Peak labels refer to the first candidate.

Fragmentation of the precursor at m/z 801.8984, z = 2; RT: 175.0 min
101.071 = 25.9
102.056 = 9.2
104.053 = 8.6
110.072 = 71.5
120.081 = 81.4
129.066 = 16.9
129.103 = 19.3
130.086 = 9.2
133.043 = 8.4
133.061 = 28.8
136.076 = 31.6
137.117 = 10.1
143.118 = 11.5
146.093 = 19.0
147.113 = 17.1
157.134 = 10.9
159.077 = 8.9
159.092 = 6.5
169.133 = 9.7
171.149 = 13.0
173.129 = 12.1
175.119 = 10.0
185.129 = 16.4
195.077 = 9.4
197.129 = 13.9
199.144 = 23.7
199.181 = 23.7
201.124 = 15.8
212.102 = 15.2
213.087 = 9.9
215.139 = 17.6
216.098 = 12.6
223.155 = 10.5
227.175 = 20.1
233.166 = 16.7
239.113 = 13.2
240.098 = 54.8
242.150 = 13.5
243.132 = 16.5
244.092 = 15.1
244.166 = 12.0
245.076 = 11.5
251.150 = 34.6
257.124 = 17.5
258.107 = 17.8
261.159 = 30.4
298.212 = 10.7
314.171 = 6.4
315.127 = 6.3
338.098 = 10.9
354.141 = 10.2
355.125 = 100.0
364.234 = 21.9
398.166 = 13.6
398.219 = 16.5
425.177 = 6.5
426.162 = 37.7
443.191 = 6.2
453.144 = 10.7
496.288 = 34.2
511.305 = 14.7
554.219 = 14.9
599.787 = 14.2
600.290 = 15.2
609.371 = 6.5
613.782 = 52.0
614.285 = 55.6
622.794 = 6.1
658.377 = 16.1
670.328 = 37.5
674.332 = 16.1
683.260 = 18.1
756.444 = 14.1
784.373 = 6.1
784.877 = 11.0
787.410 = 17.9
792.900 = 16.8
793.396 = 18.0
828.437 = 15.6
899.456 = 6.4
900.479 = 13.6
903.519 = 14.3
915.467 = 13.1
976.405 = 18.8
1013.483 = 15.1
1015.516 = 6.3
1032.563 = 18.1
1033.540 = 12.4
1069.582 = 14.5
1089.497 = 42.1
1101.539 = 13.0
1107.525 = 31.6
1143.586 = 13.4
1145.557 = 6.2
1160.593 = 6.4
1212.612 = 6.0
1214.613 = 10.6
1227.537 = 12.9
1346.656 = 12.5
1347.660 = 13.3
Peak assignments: 133.061 y1, 496.288 y4, 609.371 y5, 756.444 y6, 903.519 y7, 1032.563 y8, 1160.593 y9, 1346.656 y11, 257.124 b2, 443.191 b4, 1107.525 b9, 622.794 b10(2+), 1015.516 y8-NH3, 1143.586 y9-NH3, 1214.613 y10-NH3, 239.113 b2-H2O, 240.098 b2-NH3, 354.141 b3-H2O, 355.125 b3-NH3, 425.177 b4-H2O, 426.162 b4-NH3, 554.219 b5-NH3, 683.260 b6-NH3, 976.405 b8-H2O, 1089.497 b9-H2O, 1227.537 b10-NH3, 613.782 b10-H2O(2+), 614.285 b10-NH3(2+), 670.328 b11-H2O(2+), 101.071 a1, 792.900 parent-H2O(2+), 793.396 parent-NH3(2+), 199.181 internal LI-CO, 216.098 internal QD-CO, 223.155 internal LH-CO, 227.175 internal LI, 233.166 internal FL-CO, 244.092 internal QD, 251.150 internal LH, 258.107 internal QE, 261.159 internal FL, 364.234 internal LHL, 398.219 internal FLH, 511.305 internal FLHL, 102.056 Imm-E, 110.072 Imm-H, 120.081 Imm-F, 1347.660 y11 isotope
ID: QQDAQEFFLHLIN (99%)
Modified residues: none
Molecular formula: C73H107N19O22
Theoretical neutral mass: 1601.7838 Da
Precursor mass error: -1.0 ppm
Intensity explained: 64%
Bonds covered: 9 of 12
Neutral mass: 1601.782 Da

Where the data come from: organism=Homo sapiens. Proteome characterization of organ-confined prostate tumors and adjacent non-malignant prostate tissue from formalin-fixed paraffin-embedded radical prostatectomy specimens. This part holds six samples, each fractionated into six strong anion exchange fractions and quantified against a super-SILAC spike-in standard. The sample: material: prostate tissue, FFPE radical prostatectomy; extract: whole cell protein extract, FASP digest; method: super-SILAC spike-in, SAX fractionation, Q Exactive. The spectra were recorded with HCD fragmentation.